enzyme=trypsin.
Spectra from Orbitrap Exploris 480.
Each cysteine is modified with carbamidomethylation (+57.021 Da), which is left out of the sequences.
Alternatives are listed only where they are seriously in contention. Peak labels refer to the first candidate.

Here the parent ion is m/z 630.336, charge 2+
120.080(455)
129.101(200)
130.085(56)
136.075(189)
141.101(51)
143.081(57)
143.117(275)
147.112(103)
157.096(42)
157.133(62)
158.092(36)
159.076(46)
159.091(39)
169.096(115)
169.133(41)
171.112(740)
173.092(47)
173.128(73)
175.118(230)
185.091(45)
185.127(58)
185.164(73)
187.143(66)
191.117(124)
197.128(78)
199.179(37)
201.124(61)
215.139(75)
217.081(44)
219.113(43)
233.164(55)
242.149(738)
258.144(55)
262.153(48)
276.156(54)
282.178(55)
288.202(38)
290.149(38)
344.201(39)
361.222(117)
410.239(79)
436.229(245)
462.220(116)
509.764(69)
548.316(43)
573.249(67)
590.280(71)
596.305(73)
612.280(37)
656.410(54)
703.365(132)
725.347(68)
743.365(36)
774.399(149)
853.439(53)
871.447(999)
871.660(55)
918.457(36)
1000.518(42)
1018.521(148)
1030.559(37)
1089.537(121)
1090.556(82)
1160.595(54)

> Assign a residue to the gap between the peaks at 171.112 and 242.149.
Gap: 71.037 | Match: alanine (A) | Residue mass: 71.037

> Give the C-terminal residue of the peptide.
Residue: lysine (K).

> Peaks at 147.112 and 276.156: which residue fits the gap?
Spacing 129.044 -> glutamate (E), residue mass 129.043.

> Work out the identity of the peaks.
147.112 = y1 +K; 276.156 = y2 +E; 462.220 = y4 +GE; 590.280 = y5 +Q; 703.365 = y6 +L; 774.399 = y7 +A; 871.447 = y8 +P; 436.229 = y8++; 1018.521 = y9 +F; 509.764 = y9++; 1160.595 = y11 +AA; 171.112 = b2 +VA; 242.149 = b3 +A; 129.101 = y1-H2O; 130.085 = y1-NH3; 258.144 = y2-H2O; 573.249 = y5-NH3; 853.439 = y8-H2O; 1000.518 = y9-H2O; 143.117 = a2; 141.101 = internal PA-CO; 143.081 = internal AA; 157.133 = internal AL-CO; 169.096 = internal PA; 185.127 = internal AL; 191.117 = internal AF-CO; 219.113 = internal AF; 282.178 = internal PAL; 290.149 = internal AAF; 410.239 = internal PALQ; 596.305 = internal PALQGE; 120.080 = imm(F)

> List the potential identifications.
VAAFPALQGEEK
Reliability: 99%

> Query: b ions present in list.
b2 and b3.